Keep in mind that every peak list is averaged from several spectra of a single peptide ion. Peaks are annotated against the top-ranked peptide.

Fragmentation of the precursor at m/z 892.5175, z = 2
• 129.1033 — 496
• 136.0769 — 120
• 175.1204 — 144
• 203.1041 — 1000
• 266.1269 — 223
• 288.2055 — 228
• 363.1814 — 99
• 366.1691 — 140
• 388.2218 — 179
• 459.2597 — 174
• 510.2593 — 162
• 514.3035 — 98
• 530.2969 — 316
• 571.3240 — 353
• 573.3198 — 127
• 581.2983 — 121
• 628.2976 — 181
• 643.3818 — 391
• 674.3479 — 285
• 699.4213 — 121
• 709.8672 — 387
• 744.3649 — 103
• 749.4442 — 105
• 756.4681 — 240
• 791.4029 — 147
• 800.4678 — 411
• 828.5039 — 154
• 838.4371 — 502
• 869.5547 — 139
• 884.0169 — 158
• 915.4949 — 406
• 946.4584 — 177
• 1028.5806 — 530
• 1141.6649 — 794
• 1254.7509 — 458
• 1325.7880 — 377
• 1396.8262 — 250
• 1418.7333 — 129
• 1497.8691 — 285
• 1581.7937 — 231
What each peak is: 175.1204 [y1] | 288.2055 [y2] | 514.3035 [y4] | 571.3240 [y5] | 699.4213 [y6] | 800.4678 [y7] | 915.4949 [y8] | 1028.5806 [y9] | 1141.6649 [y10] | 1254.7509 [y11] | 1325.7880 [y12] | 1396.8262 [y13] | 1497.8691 [y14] | 749.4442 [y14++] | 388.2218 [b4] | 459.2597 [b5] | 530.2969 [b6] | 643.3818 [b7] | 756.4681 [b8] | 869.5547 [b9] | 884.0169 [p-NH3++]
Best candidate: TGKTAAILLDTKGPEIR
Certainty: 0.99
PTMs: none | Calculated mass: 1783.0203 Da | Explained intensity: 56% | Cleavages seen: 13 of 16 | From protein: Pyruvate kinase I (pykF, P0AD61) | Organism: Escherichia coli

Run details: Species: Escherichia coli. Ion dissociation was performed by HCD.